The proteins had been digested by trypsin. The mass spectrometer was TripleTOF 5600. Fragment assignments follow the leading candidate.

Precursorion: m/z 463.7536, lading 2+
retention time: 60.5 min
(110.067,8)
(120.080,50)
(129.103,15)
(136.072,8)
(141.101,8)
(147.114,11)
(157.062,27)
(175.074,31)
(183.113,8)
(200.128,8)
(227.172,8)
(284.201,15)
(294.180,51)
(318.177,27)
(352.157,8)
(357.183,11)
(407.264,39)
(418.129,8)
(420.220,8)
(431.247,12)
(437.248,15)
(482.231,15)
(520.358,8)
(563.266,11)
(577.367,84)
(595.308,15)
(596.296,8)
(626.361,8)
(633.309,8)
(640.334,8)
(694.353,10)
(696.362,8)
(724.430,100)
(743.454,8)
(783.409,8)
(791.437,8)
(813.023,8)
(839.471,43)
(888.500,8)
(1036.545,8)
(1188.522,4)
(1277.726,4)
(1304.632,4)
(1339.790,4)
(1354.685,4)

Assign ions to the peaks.
y1 147.114
y2 294.180
y3 407.264
y4 520.358
y5 577.367
y6 724.430
y7 839.471
y1-H2O 129.103
a2 175.074
imm(F) 120.080

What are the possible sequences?
SDFGLLFK - 0.99

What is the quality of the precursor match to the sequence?
Theoretical m/z 463.7527; mass error +1.9 ppm.